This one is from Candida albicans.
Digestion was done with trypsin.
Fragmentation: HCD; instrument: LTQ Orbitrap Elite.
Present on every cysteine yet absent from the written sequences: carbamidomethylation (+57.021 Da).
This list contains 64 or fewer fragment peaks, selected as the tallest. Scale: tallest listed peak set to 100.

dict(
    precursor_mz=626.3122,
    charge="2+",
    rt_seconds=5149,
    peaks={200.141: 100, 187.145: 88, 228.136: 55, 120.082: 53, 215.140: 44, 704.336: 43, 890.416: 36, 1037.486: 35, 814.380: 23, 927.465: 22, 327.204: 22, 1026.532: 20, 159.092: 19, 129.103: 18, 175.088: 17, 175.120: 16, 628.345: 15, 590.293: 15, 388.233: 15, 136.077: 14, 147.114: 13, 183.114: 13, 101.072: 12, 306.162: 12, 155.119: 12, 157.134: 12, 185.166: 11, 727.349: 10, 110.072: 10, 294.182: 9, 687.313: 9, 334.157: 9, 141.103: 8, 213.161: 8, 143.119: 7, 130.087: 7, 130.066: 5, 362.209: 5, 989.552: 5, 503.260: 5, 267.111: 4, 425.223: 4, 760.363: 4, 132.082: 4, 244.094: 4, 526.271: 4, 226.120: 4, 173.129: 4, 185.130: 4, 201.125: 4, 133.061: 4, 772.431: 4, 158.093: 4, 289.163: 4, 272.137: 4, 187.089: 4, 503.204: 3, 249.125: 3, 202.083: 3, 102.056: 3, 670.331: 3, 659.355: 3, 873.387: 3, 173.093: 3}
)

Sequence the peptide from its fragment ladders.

The precursor ion at m/z 626.3122 carries charge 2+, so its neutral mass is 1250.610 Da.

y ladder, read from the C-terminal end, beginning with water plus a proton (19.018):
y1 175.120: +156.102 = R
y2 289.163: +114.043 = N
y3 388.233: +99.070 = V
y4 503.260: +115.027 = D
y5 590.293: +87.033 = S
y6 704.336: +114.043 = N
y7 890.416: +186.080 = W
y8 1037.486: +147.070 = F
The whole peptide (MH+) lies 214.13 above the last y ion, matching a gap consistent with L/I + T

b ladder, starting at 1.007 for a proton, read from the N-terminus:
b2 215.140: +214.133 = a gap consistent with L/I + T
b3 362.209: +147.069 = F

Sequence with mass gaps: [214.133 Da]FWNSDVNR.

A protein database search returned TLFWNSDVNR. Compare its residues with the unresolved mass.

- TL: calculated 214.132, observed 214.133
Calculated mass 1250.604 Da; observed 1250.610 Da.

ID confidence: confident
Peak annotations: 175.120: y1, 289.163: y2, 388.233: y3, 503.260: y4, 590.293: y5, 704.336: y6, 890.416: y7, 1037.486: y8, 215.140: b2, 362.209: b3, 158.093: y1-NH3, 272.137: y2-NH3, 687.313: y6-NH3, 873.387: y7-NH3, 187.145: a2, 202.083: internal-NS, 306.162: internal-FW-CO, 334.157: internal-FW, 120.082: imm F, 159.092: imm W